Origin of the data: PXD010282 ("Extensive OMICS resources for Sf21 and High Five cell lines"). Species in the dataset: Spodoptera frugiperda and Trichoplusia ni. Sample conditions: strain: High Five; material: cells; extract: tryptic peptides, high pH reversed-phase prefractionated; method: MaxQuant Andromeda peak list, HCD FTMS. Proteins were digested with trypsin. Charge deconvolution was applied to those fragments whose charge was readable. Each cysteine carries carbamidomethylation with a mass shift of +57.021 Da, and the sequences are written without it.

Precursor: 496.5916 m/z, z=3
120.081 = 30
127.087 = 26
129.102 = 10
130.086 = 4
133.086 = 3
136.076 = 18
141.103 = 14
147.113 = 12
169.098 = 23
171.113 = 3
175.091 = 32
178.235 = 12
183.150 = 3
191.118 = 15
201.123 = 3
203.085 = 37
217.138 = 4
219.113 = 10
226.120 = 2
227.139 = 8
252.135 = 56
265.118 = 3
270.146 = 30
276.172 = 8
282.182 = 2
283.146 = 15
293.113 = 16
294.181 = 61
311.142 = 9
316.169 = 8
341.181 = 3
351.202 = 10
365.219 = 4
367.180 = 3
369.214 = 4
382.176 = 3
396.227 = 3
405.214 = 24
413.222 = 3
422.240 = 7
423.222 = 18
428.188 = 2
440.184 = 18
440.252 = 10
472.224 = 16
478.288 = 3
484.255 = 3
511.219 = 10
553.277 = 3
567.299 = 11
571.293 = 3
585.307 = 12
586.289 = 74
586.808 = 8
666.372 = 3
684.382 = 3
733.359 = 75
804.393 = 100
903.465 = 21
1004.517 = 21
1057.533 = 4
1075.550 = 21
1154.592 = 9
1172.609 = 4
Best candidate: AMIPATVAFYEFK
Confidence in the match: 0.99
Modifications: none
Theoretical neutral mass: 1486.7530 Da
Precursor error: -0.0 ppm
Intensity explained: 89%
Bond coverage: 11 of 12
From protein: MMS19 nucleotide excision repair protein (LOC113505769, A0A7E5WW46)
Labelled peaks: 147.113 is y1+; 294.181 is y2+; 423.222 is y3+; 586.289 is y4+; 733.359 is y5+; 367.180 is y5++; 804.393 is y6+; 903.465 is y7+; 1004.517 is y8+; 1075.550 is y9+; 1172.609 is y10+; 586.808 is y10++; 203.085 is b2+; 316.169 is b3+; 413.222 is b4+; 484.255 is b5+; 585.307 is b6+; 684.382 is b7+; 129.102 is y1-H2O+; 130.086 is y1-NH3+; 276.172 is y2-H2O+; 405.214 is y3-H2O+; 1057.533 is y9-H2O+; 1154.592 is y10-H2O+; 567.299 is b6-H2O+; 666.372 is b7-H2O+; 175.091 is a2+; 141.103 is internal PA-CO; 169.098 is internal PA; 171.113 is internal VA; 191.118 is internal AF-CO; 201.123 is internal TV; 219.113 is internal AF; 252.135 is internal PAT-H2O; 265.118 is internal YE-CO; 270.146 is internal PAT; 282.182 is internal IPA; 283.146 is internal FY-CO; 293.113 is internal YE; 311.142 is internal FY; 369.214 is internal PATV; 382.176 is internal AFY; 440.184 is internal FYE; 440.252 is internal PATVA; 511.219 is internal AFYE; 120.081 is F immonium; 136.076 is Y immonium